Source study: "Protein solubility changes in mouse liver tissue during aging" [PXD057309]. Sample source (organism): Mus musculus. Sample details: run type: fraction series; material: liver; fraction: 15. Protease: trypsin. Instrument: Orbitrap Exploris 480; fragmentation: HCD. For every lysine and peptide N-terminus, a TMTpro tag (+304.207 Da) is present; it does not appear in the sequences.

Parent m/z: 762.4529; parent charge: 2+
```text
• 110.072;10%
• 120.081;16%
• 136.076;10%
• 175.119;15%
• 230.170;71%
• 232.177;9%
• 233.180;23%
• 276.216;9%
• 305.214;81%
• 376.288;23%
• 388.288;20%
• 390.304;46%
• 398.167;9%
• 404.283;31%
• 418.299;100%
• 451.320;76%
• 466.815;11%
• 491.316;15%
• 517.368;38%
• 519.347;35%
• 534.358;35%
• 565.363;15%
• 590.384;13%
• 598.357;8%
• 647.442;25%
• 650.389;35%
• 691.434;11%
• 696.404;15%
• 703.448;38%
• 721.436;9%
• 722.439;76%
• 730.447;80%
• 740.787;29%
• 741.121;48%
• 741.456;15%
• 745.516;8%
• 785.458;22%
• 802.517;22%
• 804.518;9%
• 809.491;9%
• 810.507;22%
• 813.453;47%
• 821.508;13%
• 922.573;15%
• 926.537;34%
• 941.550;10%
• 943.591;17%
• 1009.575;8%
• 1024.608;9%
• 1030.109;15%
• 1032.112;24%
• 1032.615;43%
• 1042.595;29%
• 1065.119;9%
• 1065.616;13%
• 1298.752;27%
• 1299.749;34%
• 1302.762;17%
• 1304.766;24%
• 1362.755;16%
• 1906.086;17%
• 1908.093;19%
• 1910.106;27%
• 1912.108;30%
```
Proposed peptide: ITMYLM[Oxidation]K
Confidence: high, 90%
Modified residues: oxidation on M6
Theoretical neutral mass: 1522.8748 Da
Precursor mass error: +10.8 ppm
Matched intensity: 42%
Backbone bonds with an ion: 6 of 6
Protein's organism: Mus musculus
Marked peaks: imm Y 136.08, whole tag 305.21, a1 390.30, b1 418.30, y1 451.32, b2 519.35, y2-CH4SO 534.36, y2 598.36, y3-CH4SO 647.44, b3 650.39, parent-CH4SO++ 730.45, a4 785.46, y4-CH4SO 810.51, b4 813.45, b5 926.54, y5-CH4SO 941.55, b6-CH4SO 1009.58, y6-CH4SO 1042.60